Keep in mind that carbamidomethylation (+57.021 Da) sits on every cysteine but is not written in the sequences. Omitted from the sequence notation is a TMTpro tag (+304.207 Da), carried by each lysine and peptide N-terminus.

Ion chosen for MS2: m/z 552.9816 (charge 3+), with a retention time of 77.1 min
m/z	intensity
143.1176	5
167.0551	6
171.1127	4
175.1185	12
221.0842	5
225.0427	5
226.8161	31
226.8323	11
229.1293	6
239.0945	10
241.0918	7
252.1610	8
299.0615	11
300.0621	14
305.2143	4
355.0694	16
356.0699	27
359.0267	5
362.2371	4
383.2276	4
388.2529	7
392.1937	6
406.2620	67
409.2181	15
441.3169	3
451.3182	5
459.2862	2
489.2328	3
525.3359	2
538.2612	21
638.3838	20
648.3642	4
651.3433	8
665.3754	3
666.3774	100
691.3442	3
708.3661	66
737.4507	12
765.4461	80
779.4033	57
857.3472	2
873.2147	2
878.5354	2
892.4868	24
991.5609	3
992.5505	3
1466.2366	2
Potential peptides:
1) TPYVIAGLEYAR	99%
Explained intensity: 72%; Backbone bonds with an ion: 9 of 11; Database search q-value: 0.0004; Neutral mass: 1655.923 Da; Order not shown by the fragments: P2-Y3, Y10-A11
Assigned peaks: y1 at 175.12; y3 at 409.22; y4 at 538.26; y5 at 651.34; y6 at 708.37; y7 at 779.40; y8 at 892.49; y9 at 991.56; b1 at 406.26; b3 at 666.38; b4 at 765.45; b5 at 878.54; y2-17 at 229.13; y3-17 at 392.19; y6-17 at 691.34; b3-18 at 648.36; a3 at 638.38; a4 at 737.45; int GL-28 at 143.12; int GL at 171.11; whole tag at 305.21

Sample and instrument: Proteins were subjected to digestion with trypsin. Source instrument: Orbitrap Fusion Lumos.